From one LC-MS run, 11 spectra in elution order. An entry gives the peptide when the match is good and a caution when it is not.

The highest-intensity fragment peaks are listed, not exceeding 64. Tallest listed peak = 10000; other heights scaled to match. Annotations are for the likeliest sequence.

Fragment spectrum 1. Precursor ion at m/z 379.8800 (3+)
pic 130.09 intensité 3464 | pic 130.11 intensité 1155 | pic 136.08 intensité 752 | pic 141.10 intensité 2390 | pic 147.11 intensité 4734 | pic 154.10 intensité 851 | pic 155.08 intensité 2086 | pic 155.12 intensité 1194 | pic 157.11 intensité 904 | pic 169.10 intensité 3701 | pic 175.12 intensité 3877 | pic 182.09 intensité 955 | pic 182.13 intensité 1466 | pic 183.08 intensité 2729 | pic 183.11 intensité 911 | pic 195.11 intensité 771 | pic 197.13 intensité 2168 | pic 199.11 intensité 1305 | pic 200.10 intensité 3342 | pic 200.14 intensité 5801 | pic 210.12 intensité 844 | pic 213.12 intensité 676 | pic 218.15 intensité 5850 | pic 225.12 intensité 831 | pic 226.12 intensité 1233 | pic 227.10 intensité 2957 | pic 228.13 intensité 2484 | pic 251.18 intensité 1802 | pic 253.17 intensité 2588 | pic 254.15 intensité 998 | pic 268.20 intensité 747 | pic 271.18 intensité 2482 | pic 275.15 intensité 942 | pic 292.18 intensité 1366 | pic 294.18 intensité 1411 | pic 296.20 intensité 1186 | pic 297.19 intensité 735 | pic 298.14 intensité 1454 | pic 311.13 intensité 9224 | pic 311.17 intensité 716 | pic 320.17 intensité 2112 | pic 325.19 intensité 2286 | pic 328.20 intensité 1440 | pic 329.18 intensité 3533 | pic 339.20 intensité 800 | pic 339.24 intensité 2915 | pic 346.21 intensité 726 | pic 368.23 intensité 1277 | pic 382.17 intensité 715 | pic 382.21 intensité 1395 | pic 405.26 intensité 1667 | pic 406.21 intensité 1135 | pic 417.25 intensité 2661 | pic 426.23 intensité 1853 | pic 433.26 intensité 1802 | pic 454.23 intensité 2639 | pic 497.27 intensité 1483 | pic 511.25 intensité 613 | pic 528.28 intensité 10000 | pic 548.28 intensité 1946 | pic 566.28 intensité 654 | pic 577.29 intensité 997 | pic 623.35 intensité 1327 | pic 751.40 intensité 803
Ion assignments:
130.09 y1-NH3
147.11 y1
182.13 b2-H2O
183.11 b2-NH3
200.14 b2
218.15 y2
253.17 b3-H2O
254.15 b3-NH3
271.18 b3
297.19 internal KAP
298.14 internal APE
311.13 internal Q[-17.0265]AQ
328.20 y3-H2O
329.18 y3-NH3
346.21 y3
368.23 b4
382.17 internal Q[-17.0265]AQA
417.25 y4
426.23 internal KAPE
497.27 b5
511.25 y5-NH3
528.28 y5
Plausible peptides:
1. AKAPELQ[-17.0265]AQAK [0.75]
Observed mass: 1136.618 Da

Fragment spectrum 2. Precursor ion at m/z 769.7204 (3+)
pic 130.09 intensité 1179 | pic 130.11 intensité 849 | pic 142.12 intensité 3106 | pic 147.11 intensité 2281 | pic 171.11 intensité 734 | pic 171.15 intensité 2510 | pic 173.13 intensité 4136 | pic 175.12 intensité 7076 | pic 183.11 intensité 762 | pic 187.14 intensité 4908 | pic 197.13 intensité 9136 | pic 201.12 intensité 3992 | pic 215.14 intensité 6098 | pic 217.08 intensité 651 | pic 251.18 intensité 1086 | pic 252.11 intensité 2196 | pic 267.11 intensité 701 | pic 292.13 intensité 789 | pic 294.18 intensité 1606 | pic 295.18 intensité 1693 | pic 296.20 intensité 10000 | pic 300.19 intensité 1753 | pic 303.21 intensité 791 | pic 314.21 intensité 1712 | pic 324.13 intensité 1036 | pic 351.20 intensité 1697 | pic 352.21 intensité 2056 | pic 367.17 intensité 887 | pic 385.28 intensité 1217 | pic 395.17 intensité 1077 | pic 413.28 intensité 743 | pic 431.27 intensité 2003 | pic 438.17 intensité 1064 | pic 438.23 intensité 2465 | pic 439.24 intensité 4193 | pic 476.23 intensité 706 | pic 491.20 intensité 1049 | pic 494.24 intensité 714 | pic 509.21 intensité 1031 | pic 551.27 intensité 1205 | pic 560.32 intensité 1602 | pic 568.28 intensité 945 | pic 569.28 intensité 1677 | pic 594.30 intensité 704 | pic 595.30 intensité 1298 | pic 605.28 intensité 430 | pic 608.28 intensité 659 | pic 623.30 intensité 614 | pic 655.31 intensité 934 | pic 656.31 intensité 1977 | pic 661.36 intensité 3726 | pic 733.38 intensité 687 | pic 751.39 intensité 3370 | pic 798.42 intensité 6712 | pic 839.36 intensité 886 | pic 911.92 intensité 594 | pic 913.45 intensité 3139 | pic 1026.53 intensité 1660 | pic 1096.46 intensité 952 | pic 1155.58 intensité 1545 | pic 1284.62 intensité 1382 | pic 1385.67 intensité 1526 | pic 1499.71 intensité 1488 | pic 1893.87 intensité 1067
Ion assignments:
171.11 internal VA
173.13 internal TV-CO
175.12 y1
183.11 internal TV-H2O
187.14 a2
197.13 b2-H2O
201.12 internal TV
215.14 b2
252.11 internal HN
267.11 internal EH
296.20 b3-H2O
300.19 internal TVV
303.21 y2
314.21 b3
324.13 internal GEH
385.28 a4
395.17 internal AGEH
413.28 b4
431.27 y3
438.17 internal GEHN
560.32 y4
569.28 y9-H2O++
661.36 y5
798.42 y6
911.92 y15++
913.45 y7
1026.53 y8
1155.58 y9
1284.62 y10
1385.67 y11
1499.71 y12
1893.87 y16
Plausible peptides:
1. ITVVAGEHNTEEIDHTEQKR via the M+1 peak [0.99]
Modified residues: none; Bonds covered: 16 of 19; Observed mass: 2306.139 Da (M+1 peak); Order not shown by the fragments: I1-T2, G6-H8

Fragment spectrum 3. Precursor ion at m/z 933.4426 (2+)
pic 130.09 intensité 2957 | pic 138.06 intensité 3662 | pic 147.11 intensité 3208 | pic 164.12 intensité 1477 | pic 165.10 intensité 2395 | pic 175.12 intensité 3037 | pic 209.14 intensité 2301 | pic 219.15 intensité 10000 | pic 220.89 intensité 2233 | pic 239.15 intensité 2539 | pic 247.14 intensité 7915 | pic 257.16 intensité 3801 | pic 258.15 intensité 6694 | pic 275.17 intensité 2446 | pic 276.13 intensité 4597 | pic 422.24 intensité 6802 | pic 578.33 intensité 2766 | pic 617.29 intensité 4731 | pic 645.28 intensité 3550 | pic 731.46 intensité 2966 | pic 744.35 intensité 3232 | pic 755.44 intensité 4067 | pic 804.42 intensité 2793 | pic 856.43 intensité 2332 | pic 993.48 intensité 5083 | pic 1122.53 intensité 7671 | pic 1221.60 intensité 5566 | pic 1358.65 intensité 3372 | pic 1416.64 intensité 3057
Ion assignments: nothing assigned
Plausible peptides: no confident match
Observed mass: 1864.871 Da

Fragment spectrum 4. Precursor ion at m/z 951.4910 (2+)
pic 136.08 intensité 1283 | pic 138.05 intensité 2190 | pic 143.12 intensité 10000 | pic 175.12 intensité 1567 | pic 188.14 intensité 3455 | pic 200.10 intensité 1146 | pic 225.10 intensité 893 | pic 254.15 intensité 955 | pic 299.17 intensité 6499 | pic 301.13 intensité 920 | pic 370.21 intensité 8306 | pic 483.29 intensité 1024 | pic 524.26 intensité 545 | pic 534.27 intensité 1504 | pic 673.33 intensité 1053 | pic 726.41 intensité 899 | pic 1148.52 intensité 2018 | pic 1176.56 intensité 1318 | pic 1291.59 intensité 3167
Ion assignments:
136.08 imm. Y
143.12 a1
200.10 internal QA
225.10 internal HS
299.17 b2
301.13 internal YH
370.21 b3
483.29 b4
534.27 y4
726.41 b6
1176.56 y12
1291.59 y13
Plausible peptides:
1. [+57.0215]-LQALKDGGGASLAEYHSK [0.40]
Observed mass: 1900.967 Da

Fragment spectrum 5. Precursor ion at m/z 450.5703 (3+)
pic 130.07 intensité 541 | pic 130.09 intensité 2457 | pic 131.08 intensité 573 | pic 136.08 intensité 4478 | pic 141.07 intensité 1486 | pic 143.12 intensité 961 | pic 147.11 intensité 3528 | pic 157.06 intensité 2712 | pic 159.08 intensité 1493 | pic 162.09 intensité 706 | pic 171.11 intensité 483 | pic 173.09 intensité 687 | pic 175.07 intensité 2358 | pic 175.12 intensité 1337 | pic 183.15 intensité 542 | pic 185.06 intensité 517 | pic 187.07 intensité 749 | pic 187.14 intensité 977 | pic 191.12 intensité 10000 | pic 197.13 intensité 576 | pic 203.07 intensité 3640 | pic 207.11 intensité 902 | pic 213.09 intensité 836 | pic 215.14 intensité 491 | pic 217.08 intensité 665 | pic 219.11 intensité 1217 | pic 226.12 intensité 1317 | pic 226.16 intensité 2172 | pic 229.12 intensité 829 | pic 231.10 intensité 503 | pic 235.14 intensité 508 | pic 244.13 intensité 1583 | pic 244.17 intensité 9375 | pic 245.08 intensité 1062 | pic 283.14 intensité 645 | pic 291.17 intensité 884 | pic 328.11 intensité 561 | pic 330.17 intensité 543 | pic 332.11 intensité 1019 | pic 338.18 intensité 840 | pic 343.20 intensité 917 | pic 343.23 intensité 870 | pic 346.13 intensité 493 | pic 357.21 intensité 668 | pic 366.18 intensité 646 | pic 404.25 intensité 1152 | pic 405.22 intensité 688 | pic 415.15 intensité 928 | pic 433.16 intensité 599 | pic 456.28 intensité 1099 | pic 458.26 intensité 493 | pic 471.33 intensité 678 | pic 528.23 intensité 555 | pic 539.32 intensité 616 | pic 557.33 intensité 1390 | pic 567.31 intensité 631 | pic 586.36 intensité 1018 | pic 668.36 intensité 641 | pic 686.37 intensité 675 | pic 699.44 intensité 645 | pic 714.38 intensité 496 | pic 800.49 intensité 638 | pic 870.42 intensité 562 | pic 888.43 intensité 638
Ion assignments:
130.09 y1-NH3
147.11 y1
191.12 a2
219.11 b2
226.16 y2-H2O
244.17 y2
328.11 internal DET-H2O
330.17 internal TLD
332.11 internal SDE
343.20 internal DKV
343.23 y3
346.13 internal DET
357.21 internal LDK
433.16 internal SDET
456.28 internal LDKV
458.26 internal TLDK
471.33 y4
586.36 y5
699.44 y6
800.49 y7
Plausible peptides:
1. AFSDETLDKVPK [0.99]
Modified residues: none; Mass error: +1.2 ppm; Bonds covered: 8 of 11; Observed mass: 1348.689 Da; Order not shown by the fragments: A1-F2, S3-E5

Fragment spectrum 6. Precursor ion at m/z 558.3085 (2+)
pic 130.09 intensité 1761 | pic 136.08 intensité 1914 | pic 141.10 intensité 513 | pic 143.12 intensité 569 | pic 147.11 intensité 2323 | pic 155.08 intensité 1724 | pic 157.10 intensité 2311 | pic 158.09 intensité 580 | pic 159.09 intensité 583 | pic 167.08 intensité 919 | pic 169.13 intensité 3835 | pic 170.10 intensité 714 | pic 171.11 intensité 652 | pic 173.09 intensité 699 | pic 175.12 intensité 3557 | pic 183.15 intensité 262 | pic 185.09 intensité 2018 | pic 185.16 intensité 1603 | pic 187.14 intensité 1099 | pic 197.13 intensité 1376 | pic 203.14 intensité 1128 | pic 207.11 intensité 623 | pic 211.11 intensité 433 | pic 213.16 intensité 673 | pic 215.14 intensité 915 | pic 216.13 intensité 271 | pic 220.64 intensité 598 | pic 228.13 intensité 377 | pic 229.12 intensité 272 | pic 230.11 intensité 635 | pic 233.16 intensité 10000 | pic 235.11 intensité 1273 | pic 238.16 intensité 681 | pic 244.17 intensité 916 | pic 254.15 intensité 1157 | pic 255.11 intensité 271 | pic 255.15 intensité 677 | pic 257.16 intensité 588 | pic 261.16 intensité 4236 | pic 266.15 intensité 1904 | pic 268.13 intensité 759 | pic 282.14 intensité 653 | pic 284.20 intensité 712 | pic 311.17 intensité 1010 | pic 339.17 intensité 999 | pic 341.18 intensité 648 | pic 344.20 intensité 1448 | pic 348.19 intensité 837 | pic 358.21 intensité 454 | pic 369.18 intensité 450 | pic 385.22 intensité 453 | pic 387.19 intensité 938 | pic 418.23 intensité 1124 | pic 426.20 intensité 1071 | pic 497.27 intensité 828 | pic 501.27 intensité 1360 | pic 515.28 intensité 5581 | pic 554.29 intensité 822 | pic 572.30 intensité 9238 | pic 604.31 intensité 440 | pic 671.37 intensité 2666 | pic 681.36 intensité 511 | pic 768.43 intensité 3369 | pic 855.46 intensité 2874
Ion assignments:
130.09 y1-NH3
147.11 y1
155.08 internal GP
157.10 internal VG
167.08 internal SP-H2O
169.13 internal PV-CO
185.09 internal SP
197.13 internal PV
207.11 internal FS-CO
211.11 internal PP[+15.9949]
216.13 y2-H2O
233.16 a2
235.11 internal FS
254.15 internal PVG
261.16 b2
268.13 internal GPP[+15.9949]
282.14 internal PP[+15.9949]A
339.17 internal GPP[+15.9949]A
341.18 internal SPVG
348.19 b3
369.18 internal PP[+15.9949]AS
418.23 y4
497.27 y5-H2O
515.28 y5
554.29 y6-H2O
572.30 y6
671.37 y7
768.43 y8
855.46 y9
Plausible peptides:
1. LFSPVGPP[+15.9949]ASK [0.70]
Observed mass: 1114.602 Da

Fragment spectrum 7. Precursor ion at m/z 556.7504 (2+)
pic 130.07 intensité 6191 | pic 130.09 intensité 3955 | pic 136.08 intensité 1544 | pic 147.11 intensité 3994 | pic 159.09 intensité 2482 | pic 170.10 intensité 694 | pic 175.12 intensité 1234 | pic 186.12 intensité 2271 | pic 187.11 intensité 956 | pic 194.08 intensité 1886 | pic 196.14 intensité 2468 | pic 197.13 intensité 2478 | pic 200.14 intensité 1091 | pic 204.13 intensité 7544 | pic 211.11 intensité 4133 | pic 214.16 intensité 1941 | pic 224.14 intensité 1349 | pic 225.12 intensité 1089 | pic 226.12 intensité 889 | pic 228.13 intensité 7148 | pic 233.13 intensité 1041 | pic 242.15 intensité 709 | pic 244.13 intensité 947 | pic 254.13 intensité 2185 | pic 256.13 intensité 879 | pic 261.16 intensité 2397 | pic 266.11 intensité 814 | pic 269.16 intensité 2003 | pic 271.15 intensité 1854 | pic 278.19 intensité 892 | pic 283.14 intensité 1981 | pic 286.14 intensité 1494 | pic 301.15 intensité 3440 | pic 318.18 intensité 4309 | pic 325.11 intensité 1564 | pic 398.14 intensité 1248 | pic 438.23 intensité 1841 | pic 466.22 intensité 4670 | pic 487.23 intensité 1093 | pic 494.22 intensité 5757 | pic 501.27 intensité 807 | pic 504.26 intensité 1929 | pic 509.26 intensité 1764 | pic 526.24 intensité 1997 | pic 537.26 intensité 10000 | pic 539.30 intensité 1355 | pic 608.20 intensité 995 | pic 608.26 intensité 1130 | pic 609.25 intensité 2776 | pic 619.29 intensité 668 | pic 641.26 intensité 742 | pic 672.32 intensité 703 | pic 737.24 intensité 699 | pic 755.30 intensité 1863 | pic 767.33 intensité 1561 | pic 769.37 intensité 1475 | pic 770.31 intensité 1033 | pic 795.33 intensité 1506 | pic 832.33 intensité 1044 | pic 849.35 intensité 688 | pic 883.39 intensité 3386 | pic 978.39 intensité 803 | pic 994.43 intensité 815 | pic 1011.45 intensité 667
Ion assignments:
130.09 y1-NH3
147.11 y1
159.09 imm. W
186.12 y2-H2O
187.11 y2-NH3
200.14 a2
204.13 y2
211.11 b2-NH3
228.13 b2
301.15 y3-NH3
318.18 y3
466.22 a4
487.23 y4-NH3
494.22 b4
504.26 y4
609.25 b5
619.29 y5
767.33 a6
795.33 b6
Plausible peptides:
1. VQLEDWNGK with an aluminium ion in place of three protons (+23.958 Da) (unlocalised) [0.90]
Observed mass: 1111.486 Da

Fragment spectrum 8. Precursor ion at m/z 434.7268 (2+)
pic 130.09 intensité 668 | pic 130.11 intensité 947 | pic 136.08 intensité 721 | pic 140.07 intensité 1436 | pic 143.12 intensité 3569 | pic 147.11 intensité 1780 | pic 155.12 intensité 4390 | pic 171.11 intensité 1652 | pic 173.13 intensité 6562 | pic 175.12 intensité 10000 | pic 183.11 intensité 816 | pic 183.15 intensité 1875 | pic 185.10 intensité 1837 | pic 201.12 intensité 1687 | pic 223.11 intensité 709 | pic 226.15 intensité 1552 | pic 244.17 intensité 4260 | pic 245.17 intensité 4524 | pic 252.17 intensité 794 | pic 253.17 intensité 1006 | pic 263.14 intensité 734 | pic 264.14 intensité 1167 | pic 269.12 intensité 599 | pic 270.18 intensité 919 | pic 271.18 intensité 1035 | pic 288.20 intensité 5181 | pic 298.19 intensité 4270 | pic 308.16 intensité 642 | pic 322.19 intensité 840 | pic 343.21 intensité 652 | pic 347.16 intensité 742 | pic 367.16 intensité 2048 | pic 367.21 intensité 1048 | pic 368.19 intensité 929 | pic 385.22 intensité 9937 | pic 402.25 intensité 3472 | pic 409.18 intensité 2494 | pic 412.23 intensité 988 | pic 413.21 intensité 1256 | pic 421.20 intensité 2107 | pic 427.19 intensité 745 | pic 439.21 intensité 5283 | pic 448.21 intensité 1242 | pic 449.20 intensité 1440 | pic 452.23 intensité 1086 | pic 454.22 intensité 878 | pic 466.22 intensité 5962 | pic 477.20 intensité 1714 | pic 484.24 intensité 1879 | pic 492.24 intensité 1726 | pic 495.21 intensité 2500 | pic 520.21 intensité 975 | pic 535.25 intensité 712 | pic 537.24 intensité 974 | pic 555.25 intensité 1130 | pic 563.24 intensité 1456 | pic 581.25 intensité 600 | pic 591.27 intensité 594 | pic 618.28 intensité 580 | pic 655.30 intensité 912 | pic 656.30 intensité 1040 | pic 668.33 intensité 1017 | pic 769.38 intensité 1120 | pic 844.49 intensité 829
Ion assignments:
173.13 a2
175.12 y1
183.11 b2-H2O
201.12 b2
269.12 y4-H2O++
271.18 y2-NH3
288.20 y2
385.22 y3-NH3
402.25 y3
449.20 b4-H2O
537.24 y4-H2O
555.25 y4
563.24 b5-H2O
581.25 b5
668.33 y5
Plausible peptides:
1. SILENLR with an aluminium ion in place of three protons (+23.958 Da) (unlocalised) [0.90]
Observed mass: 867.439 Da

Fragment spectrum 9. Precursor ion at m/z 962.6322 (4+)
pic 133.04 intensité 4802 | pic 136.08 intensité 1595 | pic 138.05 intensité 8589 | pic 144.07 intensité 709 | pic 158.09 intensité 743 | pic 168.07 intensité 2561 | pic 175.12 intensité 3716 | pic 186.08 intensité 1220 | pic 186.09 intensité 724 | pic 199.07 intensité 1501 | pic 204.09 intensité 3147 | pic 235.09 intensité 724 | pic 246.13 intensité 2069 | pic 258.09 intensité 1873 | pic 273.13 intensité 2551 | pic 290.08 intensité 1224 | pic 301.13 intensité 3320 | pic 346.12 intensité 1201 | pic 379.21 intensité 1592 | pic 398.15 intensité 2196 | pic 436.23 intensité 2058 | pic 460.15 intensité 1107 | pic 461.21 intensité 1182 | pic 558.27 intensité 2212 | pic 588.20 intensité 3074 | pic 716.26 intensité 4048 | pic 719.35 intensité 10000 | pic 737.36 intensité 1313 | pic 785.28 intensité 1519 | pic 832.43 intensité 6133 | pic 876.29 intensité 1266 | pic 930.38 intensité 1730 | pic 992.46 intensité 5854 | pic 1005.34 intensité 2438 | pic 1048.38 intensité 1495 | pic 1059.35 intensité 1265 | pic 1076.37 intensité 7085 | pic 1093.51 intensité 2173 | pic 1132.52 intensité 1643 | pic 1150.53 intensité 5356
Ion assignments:
133.04 imm. C(cam)
136.08 imm. Y
158.09 y1-NH3
175.12 y1
273.13 a2
301.13 b2
346.12 internal C[+57.0215]GQ
379.21 y3
398.15 b3-H2O
436.23 y4
460.15 internal PC[+57.0215]DS
461.21 internal PPEH
558.27 internal PPPEH
588.20 b5
716.26 b6
876.29 b7
1005.34 b8
1048.38 a9
1059.35 b9-NH3
1076.37 b9
Plausible peptides:
1. HYDGDQC[+57.0215]EAPPPEHPC[+57.0215]DSPC[+57.0215]C[+57.0215]GQGTC[+57.0215]IDGIGGFR via the M+1 peak [0.80]
2. HYDGDQC[+57.0215]EAPPPEHPC[+57.0215]DSPC[+57.0215]C[+57.0215]GQ[+0.9840]GTC[+57.0215]IDGIGGFR [0.05]
Either deamidation, or the instrument picked a heavier isotope.
Observed mass: 3846.500 Da (M+1 peak)

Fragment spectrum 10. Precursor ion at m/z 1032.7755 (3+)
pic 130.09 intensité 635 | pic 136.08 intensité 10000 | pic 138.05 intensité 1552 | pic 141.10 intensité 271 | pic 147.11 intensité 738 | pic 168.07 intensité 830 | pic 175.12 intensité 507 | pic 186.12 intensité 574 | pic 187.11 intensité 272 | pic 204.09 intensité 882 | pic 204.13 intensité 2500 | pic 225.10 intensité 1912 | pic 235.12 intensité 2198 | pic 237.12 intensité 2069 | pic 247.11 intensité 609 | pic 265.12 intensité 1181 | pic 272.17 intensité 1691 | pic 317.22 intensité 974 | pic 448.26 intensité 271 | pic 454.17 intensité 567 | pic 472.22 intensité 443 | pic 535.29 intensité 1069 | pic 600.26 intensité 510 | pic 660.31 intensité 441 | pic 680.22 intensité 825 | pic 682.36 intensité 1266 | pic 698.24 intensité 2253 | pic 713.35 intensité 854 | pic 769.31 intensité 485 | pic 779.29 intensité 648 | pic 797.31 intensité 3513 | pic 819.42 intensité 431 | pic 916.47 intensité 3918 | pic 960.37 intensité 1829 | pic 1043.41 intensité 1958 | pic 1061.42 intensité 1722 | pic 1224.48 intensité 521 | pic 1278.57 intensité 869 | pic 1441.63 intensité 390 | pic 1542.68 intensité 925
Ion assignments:
130.09 y1-NH3
136.08 imm. Y
147.11 y1
186.12 y2-H2O
187.11 y2-NH3
204.13 y2
225.10 b2
235.12 internal PH
237.12 internal YT-CO
247.11 internal YT-H2O
265.12 internal YT
317.22 y3
448.26 y4
454.17 b5
535.29 y5
600.26 internal PHFSM
680.22 b7-H2O
682.36 y6
698.24 b7
713.35 internal PHFSMI
769.31 a8
779.29 b8-H2O
797.31 b8
819.42 y7
916.47 y8
960.37 b9
1043.41 b10-H2O
1061.42 b10
1224.48 b11
1278.57 y11
1441.63 y12
1542.68 y13
Plausible peptides:
1. HSGGDEDVYTYGSSVTYSC[+57.0215]DPHFSMIGK [0.75]
Observed mass: 3095.305 Da

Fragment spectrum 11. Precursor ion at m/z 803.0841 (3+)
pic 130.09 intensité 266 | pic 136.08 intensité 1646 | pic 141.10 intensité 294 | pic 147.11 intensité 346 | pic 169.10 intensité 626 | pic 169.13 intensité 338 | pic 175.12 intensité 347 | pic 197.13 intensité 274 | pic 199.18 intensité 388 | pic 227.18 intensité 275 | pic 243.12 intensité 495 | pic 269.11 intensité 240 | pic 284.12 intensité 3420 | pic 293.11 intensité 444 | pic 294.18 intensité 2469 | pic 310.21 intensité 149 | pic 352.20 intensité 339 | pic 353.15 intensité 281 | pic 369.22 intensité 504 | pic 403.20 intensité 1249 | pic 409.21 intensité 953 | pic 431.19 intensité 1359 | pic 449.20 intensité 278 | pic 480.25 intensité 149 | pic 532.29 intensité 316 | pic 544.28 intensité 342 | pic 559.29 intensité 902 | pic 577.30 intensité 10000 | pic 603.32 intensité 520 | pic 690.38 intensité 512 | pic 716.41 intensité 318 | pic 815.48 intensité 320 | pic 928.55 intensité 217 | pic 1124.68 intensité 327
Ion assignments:
136.08 imm. Y
175.12 y1
352.20 y3-NH3
369.22 y3
532.29 y4
603.32 y5
716.41 y6
815.48 y7
928.55 y8
1124.68 y10
Plausible peptides:
1. ADTEYGPSVTNFPVIVIAYPPR via the M+1 peak [0.90]
Modified residues: none; Bonds covered: 8 of 21; Observed mass: 2406.230 Da (M+1 peak); Order not shown by the fragments: A1-F12, P13-V14

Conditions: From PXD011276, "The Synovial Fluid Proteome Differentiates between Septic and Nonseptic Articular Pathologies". The sample analysed here came from Equus caballus. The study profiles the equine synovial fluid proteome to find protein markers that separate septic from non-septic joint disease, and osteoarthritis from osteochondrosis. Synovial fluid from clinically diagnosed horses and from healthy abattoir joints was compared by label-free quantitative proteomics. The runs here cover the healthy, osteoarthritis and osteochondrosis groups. Synovial fluid treated with hyaluronidase, low-abundance proteins enriched with ProteoMiner beads, on-bead trypsin digestion with RapiGest; nano-LC C18 2 h gradient, Q Exactive HF positive DDA top12 HCD; Progenesis QI label-free quantification. Digested with trypsin.